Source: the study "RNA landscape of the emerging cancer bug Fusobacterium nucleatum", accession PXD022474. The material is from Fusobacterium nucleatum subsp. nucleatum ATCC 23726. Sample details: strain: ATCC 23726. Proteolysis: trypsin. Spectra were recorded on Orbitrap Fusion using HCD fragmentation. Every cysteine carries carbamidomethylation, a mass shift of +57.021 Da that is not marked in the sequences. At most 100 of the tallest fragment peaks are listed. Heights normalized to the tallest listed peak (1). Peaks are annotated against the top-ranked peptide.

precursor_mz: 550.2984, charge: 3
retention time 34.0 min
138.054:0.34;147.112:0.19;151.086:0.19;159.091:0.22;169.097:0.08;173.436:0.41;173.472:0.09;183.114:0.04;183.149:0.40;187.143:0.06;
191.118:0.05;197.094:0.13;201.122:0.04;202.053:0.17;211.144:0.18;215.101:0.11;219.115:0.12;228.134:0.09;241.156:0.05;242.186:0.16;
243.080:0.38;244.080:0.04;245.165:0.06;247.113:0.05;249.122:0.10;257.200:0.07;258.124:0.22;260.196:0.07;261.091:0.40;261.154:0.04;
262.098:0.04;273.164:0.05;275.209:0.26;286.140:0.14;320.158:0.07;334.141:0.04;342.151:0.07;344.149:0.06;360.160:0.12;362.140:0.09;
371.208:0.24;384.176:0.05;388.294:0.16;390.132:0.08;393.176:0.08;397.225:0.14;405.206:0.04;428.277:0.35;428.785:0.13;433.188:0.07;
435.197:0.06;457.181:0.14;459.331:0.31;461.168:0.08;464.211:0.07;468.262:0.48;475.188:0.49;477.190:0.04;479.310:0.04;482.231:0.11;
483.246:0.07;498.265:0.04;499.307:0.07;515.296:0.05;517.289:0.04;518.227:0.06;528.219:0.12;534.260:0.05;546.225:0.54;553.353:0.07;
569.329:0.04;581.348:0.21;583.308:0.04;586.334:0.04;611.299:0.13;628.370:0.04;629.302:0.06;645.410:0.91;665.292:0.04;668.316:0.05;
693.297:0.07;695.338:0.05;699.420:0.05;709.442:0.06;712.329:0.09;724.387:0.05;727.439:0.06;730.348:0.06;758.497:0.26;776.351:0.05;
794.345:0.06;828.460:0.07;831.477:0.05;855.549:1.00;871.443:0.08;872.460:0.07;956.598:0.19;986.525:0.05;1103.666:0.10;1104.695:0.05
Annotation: {"147.112": "y1+", "275.209": "y2+", "388.294": "y3+", "459.331": "y4+", "645.410": "y5+", "758.497": "y6+", "855.549": "y7+", "428.277": "y7++", "956.598": "y8+", "1103.666": "y9+", "261.091": "b2+", "360.160": "b3+", "475.188": "b4+", "546.225": "b5+", "693.297": "b6+", "794.345": "b7+", "257.200": "y2-H2O+", "197.094": "b2-CH4SO+", "243.080": "b2-H2O+", "342.151": "b3-H2O+", "457.181": "b4-H2O+", "528.219": "b5-H2O+", "730.348": "b7-CH4SO+", "518.227": "a5+", "183.149": "int(PI-CO)", "191.118": "int(AF-CO)", "211.144": "int(PI)", "219.115": "int(AF)", "242.186": "int(LK)", "247.113": "int(M[+15.9949]V)", "249.122": "int(FT)", "258.124": "int(WA)", "286.140": "int(VDA)", "334.141": "int(DAF)", "362.140": "int(M[+15.9949]VD)", "371.208": "int(IWA)", "397.225": "int(PIW)", "468.262": "int(PIWA)", "499.307": "int(WALK)", "581.348": "int(PIWAL)", "709.442": "int(PIWALK)", "159.091": "Imm-W"}
Possible identities:
1. [+42.0106]-AM[+15.9949]VDAFTPIWALKK (prob. 90%)
Modified residues: acetylation on the N-terminus and oxidation on M2
Chemical formula: C78H121N17O20S
Monoisotopic mass: 1647.8695 Da
Explained intensity: 68%
Bonds covered: 12 of 13
Source protein: Glutamate dehydrogenase (gluD, D5RE87)
Species: Fusobacterium nucleatum